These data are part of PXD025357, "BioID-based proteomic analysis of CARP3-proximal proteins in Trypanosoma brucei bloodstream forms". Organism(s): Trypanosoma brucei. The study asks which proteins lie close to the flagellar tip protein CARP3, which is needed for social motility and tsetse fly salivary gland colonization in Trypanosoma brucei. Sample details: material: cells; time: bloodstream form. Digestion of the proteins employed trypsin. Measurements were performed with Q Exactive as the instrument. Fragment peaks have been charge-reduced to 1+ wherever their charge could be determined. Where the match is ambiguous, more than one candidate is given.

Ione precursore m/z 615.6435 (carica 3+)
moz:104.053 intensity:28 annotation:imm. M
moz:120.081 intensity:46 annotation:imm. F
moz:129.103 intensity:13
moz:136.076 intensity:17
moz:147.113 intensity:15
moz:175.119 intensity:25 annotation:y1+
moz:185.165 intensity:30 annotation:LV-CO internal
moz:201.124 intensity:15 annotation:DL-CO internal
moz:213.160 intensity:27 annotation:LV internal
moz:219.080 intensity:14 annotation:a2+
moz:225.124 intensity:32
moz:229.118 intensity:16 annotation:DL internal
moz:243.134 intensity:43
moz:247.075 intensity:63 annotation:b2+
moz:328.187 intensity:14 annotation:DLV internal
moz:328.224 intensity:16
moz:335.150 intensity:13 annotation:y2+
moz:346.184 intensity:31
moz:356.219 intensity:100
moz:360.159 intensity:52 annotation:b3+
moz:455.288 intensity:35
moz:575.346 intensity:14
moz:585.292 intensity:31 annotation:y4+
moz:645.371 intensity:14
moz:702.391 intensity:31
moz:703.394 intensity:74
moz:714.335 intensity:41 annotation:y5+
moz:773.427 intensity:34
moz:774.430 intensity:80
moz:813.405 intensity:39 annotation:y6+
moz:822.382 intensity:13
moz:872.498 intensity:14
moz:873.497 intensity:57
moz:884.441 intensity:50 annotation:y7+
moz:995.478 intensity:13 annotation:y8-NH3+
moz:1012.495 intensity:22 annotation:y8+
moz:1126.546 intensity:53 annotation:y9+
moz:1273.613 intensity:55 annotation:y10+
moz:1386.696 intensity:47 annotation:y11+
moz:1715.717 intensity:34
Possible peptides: {"MDLVLFNQAVEHLC[Carbamidomethyl]R": "secure, 99%"}
Modifications: carbamidomethylation on C14; Elemental formula: C80H129N23O23S2; Monoisotopic mass: 1843.9073 Da; Matched intensity: 51%; Backbone bonds with an ion: 12 of 14; Source protein: Dynein heavy chain, putative (Tb11.02.0760, Q386I6); Position in protein: 2863-2877; Protein's organism: Trypanosoma brucei; Measured neutral mass: 1843.909 Da